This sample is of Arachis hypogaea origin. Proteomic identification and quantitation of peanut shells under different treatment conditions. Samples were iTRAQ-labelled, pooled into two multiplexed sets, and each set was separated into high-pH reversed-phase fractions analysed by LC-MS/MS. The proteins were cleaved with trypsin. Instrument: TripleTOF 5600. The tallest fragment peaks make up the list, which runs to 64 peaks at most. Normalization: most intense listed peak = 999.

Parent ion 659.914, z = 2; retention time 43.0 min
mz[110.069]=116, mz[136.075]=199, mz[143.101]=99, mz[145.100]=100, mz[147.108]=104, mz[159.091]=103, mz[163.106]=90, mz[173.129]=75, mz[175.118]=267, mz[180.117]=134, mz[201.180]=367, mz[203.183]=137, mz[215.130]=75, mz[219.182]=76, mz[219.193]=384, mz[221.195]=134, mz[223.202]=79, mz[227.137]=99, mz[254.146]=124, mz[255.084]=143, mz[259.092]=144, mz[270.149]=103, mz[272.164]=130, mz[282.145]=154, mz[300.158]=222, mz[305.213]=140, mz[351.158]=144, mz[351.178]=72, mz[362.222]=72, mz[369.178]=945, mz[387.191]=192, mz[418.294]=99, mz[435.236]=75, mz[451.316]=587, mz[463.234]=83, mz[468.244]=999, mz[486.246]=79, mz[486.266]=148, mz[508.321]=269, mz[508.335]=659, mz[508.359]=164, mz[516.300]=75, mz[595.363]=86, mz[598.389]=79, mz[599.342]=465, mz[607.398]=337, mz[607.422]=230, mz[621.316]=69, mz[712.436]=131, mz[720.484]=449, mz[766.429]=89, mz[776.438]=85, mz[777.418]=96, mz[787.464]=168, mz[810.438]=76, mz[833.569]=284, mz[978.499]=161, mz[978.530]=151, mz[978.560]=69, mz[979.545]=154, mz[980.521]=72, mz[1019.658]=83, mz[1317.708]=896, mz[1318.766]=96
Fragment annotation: 451.316 y1, 508.335 y2, 607.398 y3, 720.484 y4, 833.569 y5, 1019.658 y7, 300.158 b3, 387.191 b4, 486.246 b5, 599.342 b6, 712.436 b7, 282.145 b3-H2O, 369.178 b4-H2O, 468.244 b5-H2O, 272.164 a3, 305.213 tag ion
Candidate: (+42.01)-GSISVLLVGK(+304.21)
Conf.: 99%
Competing matches: -
Modifications: acetylation on the N-terminus and an iTRAQ 8-plex tag on K10
Elemental formula: C53[13C]7H107N14[15N]O17
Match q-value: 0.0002
Order not fixed by the main ion series: G1-I3